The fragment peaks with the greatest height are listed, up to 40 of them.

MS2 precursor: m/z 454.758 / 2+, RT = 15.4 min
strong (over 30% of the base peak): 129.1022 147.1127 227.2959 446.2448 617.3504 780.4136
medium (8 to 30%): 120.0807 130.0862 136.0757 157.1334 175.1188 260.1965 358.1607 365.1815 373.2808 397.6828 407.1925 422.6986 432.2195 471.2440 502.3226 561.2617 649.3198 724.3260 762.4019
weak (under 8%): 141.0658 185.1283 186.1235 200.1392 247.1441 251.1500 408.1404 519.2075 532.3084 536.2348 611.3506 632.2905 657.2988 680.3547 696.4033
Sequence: KYN(deam)ELLK, 99%
Molecular formula: C42H69N9O13 | Bonds covered: 6 of 6 | Taxon: Homo sapiens | Neutral mass: 907.501 Da | Stretches of unproven order: none
Ions assigned: [(129.10, "y1-18"), (130.09, "y1-17"), (136.08, "immonium Y"), (147.11, "y1"), (260.20, "y2"), (358.16, "N(deam)EL internal"), (373.28, "y3"), (407.19, "b3"), (408.14, "YN(deam)E internal"), (446.24, "parent-17^2"), (471.24, "N(deam)ELL internal"), (502.32, "y4"), (519.21, "b4-17"), (536.23, "b4"), (617.35, "y5"), (632.29, "b5-17"), (649.32, "b5"), (762.40, "b6"), (780.41, "y6")]

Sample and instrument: The sample was sourced from Homo sapiens. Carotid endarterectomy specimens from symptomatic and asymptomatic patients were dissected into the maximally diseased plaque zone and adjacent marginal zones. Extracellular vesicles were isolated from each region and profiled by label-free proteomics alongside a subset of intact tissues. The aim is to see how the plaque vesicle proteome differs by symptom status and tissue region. Digestion protease: trypsin. Instrument: Orbitrap Exploris 480; fragmentation: HCD.